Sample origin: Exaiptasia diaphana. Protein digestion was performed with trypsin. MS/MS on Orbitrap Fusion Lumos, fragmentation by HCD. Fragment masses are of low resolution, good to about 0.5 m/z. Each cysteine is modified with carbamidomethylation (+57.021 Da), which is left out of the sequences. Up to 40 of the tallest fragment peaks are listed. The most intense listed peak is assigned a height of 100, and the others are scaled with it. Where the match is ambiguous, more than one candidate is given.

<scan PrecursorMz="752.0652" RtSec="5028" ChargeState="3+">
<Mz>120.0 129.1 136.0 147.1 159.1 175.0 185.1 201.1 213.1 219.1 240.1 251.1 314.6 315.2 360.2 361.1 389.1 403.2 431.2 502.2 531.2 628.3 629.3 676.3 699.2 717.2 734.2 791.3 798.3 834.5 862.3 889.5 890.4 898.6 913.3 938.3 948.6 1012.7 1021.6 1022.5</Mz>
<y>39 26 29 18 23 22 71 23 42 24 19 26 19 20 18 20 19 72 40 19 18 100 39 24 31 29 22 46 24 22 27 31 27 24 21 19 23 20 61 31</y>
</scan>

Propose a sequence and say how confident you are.
LVFVQSAEKNEFWSSLLEK [99%]

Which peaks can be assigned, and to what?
{"immonium F": 120.0, "y1-H2O": 129.1, "y1": 147.1, "immonium W": 159.1, "a2": 185.1, "b2": 213.1, "b3": 360.2, "y3": 389.1, "y4": 502.2, "y6": 676.3, "y13++": 791.3, "y14++": 834.5, "y7": 862.3, "y15-H2O++": 889.5, "y15++": 898.6, "y17-H2O++": 1012.7, "y17++": 1021.6}

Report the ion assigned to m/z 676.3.
The peak at m/z 676.3 belongs to y6, i.e. the last 6 residues (SSLLEK), charge 1+.

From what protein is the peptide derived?
Uncharacterized protein (A0A913X0D8), residues 133 to 151; it is shared, with other genes numbering 1.

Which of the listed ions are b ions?
b2 and b3.